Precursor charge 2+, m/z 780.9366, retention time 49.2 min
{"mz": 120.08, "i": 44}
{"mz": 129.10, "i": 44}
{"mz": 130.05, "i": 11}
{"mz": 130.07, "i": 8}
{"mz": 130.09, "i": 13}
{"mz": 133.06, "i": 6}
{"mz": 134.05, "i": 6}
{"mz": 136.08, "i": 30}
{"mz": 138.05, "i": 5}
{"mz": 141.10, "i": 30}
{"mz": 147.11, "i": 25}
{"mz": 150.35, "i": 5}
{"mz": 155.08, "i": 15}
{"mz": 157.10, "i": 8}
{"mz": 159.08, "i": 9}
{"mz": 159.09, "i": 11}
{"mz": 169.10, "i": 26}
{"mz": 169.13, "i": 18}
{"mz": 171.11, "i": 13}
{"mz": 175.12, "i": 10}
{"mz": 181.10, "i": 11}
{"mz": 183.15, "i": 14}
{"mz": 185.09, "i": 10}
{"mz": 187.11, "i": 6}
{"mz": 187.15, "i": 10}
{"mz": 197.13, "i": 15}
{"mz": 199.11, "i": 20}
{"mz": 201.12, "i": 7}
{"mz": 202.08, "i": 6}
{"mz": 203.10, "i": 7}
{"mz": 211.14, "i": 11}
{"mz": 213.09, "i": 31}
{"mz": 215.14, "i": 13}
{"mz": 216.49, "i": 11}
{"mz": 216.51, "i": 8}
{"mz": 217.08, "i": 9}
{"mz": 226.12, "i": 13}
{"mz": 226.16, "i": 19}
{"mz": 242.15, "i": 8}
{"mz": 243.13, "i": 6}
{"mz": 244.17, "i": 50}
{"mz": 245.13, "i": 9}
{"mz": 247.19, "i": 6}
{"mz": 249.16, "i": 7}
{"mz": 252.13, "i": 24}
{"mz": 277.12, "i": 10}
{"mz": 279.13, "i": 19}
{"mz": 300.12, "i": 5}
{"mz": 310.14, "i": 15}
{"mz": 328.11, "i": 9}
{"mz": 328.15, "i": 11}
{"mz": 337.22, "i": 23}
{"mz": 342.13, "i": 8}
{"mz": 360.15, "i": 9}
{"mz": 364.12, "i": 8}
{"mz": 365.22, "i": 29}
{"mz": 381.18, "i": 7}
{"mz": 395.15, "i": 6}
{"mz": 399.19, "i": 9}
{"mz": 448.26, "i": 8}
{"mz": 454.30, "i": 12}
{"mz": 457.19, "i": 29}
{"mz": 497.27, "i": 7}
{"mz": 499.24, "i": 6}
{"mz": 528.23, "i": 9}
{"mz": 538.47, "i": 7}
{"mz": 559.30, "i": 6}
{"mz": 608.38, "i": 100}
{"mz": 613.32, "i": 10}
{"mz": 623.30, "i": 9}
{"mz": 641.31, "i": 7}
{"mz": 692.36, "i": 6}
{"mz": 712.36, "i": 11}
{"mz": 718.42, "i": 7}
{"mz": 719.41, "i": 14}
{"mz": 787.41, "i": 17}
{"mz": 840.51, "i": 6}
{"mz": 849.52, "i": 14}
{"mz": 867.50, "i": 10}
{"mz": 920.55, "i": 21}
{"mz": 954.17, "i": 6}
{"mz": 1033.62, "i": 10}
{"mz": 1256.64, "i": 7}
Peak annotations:
mz,ion
608.38,y6
244.17,y2
129.10,y1-H2O
141.10,a2
365.22,internal PGPL
457.19,internal PTEE
169.10,b2
147.11,y1
252.13,b3-H2O
920.55,y9
226.16,y2-H2O
310.14,internal PTE-H2O
849.52,y8
719.41,y7-NH3
130.09,y1-NH3
454.30,y4
328.15,internal PTE
712.36,b7
613.32,a6
528.23,b5
623.30,b6-H2O
399.19,b4
242.15,a3
381.18,b4-H2O
641.31,b6
Best hit: APTEELALQPGPLPK
Est. probability: 99%
Modified residues: none; Elemental formula: C71H117N17O22; Calculated mass: 1559.8559 Da; Error: +1.8 ppm; Bonds covered: 9 of 14; Observed mass: 1559.859 Da; Stretches of unproven order: A1-P2, T3-E4, L8-Q9, P10-G11, P12-L13

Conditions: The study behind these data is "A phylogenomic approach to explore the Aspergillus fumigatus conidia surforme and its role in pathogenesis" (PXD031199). Conditions of this sample: material: conidial surface peptides (trypsin shaving); medium: potato dextrose agar. The peptides come from proteins digested with trypsin. Instrument: Q Exactive HF.